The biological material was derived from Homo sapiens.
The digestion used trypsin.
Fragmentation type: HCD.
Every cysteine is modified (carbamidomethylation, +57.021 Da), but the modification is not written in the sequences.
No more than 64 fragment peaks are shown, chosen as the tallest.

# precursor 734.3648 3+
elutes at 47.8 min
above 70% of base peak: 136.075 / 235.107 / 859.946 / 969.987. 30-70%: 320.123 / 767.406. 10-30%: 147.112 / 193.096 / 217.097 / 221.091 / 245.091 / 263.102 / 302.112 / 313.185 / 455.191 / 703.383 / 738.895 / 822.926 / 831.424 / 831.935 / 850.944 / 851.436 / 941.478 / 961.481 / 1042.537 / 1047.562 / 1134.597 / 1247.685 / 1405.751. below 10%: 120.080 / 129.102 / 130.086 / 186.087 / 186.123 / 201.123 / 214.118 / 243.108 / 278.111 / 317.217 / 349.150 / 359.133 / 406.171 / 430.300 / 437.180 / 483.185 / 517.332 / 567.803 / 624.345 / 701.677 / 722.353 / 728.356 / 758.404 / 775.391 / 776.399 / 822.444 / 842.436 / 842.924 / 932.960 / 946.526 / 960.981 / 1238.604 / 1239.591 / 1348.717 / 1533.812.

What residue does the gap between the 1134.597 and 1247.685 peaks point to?
The gap equals 113.088 and corresponds to leucine or isoleucine (L/I), which has a residue mass of 113.084.

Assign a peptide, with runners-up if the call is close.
{"[+42.0106]-GYGYGQGAGTLSTDKGESLGIK": "confident"}

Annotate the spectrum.
y1 (147.112), y3 (317.217), y4 (430.300), y5 (517.332), y9 (946.526), y10 (1047.562), y11 (1134.597), y11++ (567.803), y12 (1247.685), y12++ (624.345), y13 (1348.717), y14 (1405.751), y14++ (703.383), y15++ (738.895), y16 (1533.812), y16++ (767.406), y18++ (859.946), y19++ (941.478), y20++ (969.987), b2 (263.102), b3 (320.123), b4 (483.185), y1-H2O (129.102), y1-NH3 (130.086), y16-H2O++ (758.404), y17-NH3++ (822.926), y18-H2O++ (850.944), y18-NH3++ (851.436), y19-NH3++ (932.960), y20-H2O++ (960.981), y20-NH3++ (961.481), b2-H2O (245.091), b3-H2O (302.112), a2 (235.107), a4 (455.191), precursor-H2O+++ (728.356), internal-GQ (186.087), internal-KG (186.123), internal-YG-CO (193.096), internal-LS (201.123), internal-YG (221.091), internal-GQG (243.108), internal-GYG (278.111), internal-YGQ (349.150), internal-GYGQ (406.171), Imm-Y (136.075)